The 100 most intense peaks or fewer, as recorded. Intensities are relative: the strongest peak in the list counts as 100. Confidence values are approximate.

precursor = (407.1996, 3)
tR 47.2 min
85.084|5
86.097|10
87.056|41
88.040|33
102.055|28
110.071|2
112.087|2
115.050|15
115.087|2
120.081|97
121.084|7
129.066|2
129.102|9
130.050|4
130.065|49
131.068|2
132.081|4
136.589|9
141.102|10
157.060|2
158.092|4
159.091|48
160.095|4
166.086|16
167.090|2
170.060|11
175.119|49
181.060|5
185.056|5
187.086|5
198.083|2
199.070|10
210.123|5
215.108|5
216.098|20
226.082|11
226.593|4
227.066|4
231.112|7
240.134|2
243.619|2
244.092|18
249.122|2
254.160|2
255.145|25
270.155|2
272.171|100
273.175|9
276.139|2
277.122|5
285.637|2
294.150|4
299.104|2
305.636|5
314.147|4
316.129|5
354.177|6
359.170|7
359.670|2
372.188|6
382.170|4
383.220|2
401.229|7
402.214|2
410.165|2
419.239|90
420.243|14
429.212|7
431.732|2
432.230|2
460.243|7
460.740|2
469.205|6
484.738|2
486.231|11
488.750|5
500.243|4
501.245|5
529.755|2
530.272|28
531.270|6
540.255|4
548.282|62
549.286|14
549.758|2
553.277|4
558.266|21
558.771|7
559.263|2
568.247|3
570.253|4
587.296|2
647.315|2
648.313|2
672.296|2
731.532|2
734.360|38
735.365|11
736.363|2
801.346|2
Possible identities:
1. NEK[GG]WEFPR (prob. 0.99)
Formula: C55H78N16O16
Precursor error: -1.0 ppm
Share of listed intensity explained: 72%
Backbone bonds with an ion: 7 of 7
Protein match: Macrophage colony-stimulating factor 1 receptor (Csf1r, P09581)
Position in protein: 570-577
Species: Mus musculus
Residues the ladder does not order: none
Explained peaks: y2 272.171 | immonium F 120.081 | y3 419.239 | y4 548.282 | y1 175.119 | immonium W 159.091 | a1 87.056 | y5 734.360 | immonium E 102.055 | y4-H2O 530.272 | y2-NH3 255.145 | int(EK[GG]W) 558.266 | a2 216.098 | b2 244.092 | y4 iso1 549.286 | y3 iso1 420.243 | y5 iso1 735.365 | b3 486.231 | b2-H2O 226.082 | y2 iso1 273.175 | y2^2 136.589 | immonium F iso1 121.084 | y3-H2O 401.229 | y5-NH3^2 359.170 | int(EK[GG]) 372.188 | int(EK[GG]-H2O) 354.177 | b3-NH3 469.205 | y4-H2O iso1 531.270 | y6^2 488.750 | y3^2 210.123 | int(WE) 316.129 | int(EK[GG]W-H2O) 540.255 | y7^2 553.277 | y1-NH3 158.092 | immonium W iso1 160.095 | b2-NH3 227.066 | y3-NH3 402.214 | b5 801.346 | b3^2 243.619 | y2-H2O 254.160 | immonium R-NH3 112.087 | y5-NH3^2 iso1 359.670 | y5 iso2 736.363

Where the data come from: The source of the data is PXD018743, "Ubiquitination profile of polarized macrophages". The sample comes from Mus musculus. Sample details: material: macrophages; treatment: lipopolysaccharide; extract: K-ε-GG ubiquitin remnant peptide enrichment. Enzyme: trypsin. Fragmentation by HCD; spectra measured on Q Exactive.